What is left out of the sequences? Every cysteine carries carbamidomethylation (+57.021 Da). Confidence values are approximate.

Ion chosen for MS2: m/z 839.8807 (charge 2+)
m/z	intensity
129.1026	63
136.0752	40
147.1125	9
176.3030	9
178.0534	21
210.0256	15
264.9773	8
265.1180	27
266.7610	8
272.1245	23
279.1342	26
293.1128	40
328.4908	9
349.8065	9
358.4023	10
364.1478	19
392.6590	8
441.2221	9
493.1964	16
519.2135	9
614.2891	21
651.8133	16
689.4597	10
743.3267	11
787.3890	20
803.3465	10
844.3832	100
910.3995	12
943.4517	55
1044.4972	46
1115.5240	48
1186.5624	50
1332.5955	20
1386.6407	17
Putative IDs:
  YEAEAATVTEAVN[Ammonia-loss]GDR, probability 0.65
Neutral mass: 1677.747 Da
Matched peaks: y6 at 614.2891, y7 at 743.3267, y8 at 844.3832, y9 at 943.4517, y10 at 1044.4972, y11 at 1115.5240, y12 at 1186.5624, y14 at 1386.6407, b2 at 293.1128, b3 at 364.1478, b4 at 493.1964, b13 at 1332.5955, a2 at 265.1180, int AEA at 272.1245, imm. Y at 136.0752

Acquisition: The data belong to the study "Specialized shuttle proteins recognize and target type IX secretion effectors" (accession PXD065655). The biological material was derived from Flavobacterium johnsoniae. Recorded for this sample: strain: CJ1827 (streptomycin-resistant derivative of ATCC 17061); material: cell lysate; medium: Casitone Yeast Extract (CYE); extract: anti-GFP co-immunoprecipitation after DSSO cross-linking. The peptides come from proteins digested with trypsin. Data were collected on Q Exactive Plus. Note that fragments of known charge are reported as if singly charged.